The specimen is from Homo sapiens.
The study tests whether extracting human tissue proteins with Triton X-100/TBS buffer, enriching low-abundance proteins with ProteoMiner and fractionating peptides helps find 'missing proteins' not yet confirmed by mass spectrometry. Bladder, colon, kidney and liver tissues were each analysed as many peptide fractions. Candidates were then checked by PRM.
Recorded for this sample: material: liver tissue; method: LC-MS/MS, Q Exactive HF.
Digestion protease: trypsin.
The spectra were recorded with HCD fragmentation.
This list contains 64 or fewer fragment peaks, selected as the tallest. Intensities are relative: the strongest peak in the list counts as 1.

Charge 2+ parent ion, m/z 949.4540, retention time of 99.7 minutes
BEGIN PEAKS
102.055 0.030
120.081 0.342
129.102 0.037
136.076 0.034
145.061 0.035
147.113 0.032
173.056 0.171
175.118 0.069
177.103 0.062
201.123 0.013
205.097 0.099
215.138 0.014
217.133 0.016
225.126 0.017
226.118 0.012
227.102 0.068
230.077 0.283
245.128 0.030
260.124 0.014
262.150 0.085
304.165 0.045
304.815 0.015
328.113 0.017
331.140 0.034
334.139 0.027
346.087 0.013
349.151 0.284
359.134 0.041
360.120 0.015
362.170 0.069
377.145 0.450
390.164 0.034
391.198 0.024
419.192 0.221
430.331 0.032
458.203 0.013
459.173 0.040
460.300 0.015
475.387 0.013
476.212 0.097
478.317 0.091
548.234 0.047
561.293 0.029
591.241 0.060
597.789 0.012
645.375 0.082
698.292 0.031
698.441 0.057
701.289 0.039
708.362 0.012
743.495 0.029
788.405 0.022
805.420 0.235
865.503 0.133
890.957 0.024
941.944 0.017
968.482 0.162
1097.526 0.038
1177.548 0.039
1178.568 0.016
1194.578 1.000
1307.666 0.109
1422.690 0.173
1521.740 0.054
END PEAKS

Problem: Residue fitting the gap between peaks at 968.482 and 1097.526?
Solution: The observed gap, 129.044, agrees with the residue mass of glutamate (E), 129.043.

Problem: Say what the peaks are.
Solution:
175.118 → y1
262.150 → y2
391.198 → y3
561.293 → y5
708.362 → y6
805.420 → y7
968.482 → y8
1097.526 → y9
1194.578 → y10
597.789 → y10^2
1307.666 → y11
1422.690 → y12
173.056 → b1
230.077 → b2
377.145 → b3
476.212 → b4
591.241 → b5
245.128 → y2-17
1177.548 → y10-17
359.134 → b3-18
458.203 → b4-18
145.061 → a1
349.151 → a3
177.103 → internal GF-28
205.097 → internal GF
227.102 → internal PE
304.165 → internal GFV
362.170 → internal FVD
390.164 → internal PEY
419.192 → internal GFVD
102.055 → immonium E
120.081 → immonium F
136.076 → immonium Y

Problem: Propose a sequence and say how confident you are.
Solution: [Carbamyl]-EGFVDLPEYPFGLESR - 99%

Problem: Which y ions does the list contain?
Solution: y1, y2, y3, y5, y6, y7, y8, y9, y10, y11 and y12.

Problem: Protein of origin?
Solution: S-methylmethionine--homocysteine S-methyltransferase BHMT2 (BHMT2, Q9H2M3), residues 250 to 265.

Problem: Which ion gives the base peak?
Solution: The signal at m/z 1194.578 is annotated y10: the last 10 residues (PEYPFGLESR), charge 1+.